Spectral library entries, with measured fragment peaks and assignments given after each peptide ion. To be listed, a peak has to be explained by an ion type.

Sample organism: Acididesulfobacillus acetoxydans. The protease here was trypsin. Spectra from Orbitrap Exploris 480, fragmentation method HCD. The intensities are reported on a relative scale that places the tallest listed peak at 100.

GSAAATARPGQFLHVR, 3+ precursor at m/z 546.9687
101.0716 1 imm Q
110.0719 2 imm H
115.0872 6 internal AA-CO
117.0665 5 a2
120.0814 2 imm F
127.0512 2 b2-H2O
131.0821 2 internal SA-CO
143.0822 7 internal AA
145.0614 8 b2
159.0769 2 internal SA
175.1204 6 y1
198.0884 33 b3-H2O
216.0993 11 b3
230.1144 2 internal SAA
259.1417 4 a4
269.1265 3 b4-H2O
283.1418 1 internal PGQ
287.1368 6 b4
340.1634 2 b5-H2O
400.2298 2 internal ATAR
411.2486 3 y3
475.2729 3 y13^3+
477.2713 2 y8^2+
524.3354 1 y4
540.9652 4 parent-H2O^3+
541.2986 6 parent-NH3^3+
555.3233 3 y9^2+
590.8412 20 y10^2+
632.3585 1 y11-H2O^2+
632.8560 4 y11-NH3^2+
641.3657 62 y11^2+
667.8793 9 y12-H2O^2+
671.4032 2 y5
676.8842 100 y12^2+
703.3975 6 y13-H2O^2+
703.8987 8 y13-H2O^2+ iso1
712.4031 68 y13^2+
738.9095 1 y14-H2O^2+
739.4136 3 y14-NH3^2+
747.9218 25 y14^2+
953.5389 10 y8
Est. probability: 0.99

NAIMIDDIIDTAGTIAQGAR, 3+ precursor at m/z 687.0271
101.0717 19 imm Q
104.0536 14 imm M
158.0941 43 a2
175.1209 21 y1
185.1307 14 internal AI
186.0883 53 b2
229.1200 28 internal ID
299.1723 80 b3
303.1789 17 y3
342.2025 26 internal DII
430.2119 23 b4
431.2376 28 y4
475.1902 22 internal MIDD
502.2731 65 y5
615.3618 36 y6
716.3989 33 y7
773.4396 100 y8
815.4297 40 y16^2+
844.4715 35 y9
945.5152 25 y10
1042.5293 31 y11-H2O
1060.5410 38 y11
1155.6201 20 y12-H2O
1173.6049 23 y12
Est. probability: 0.99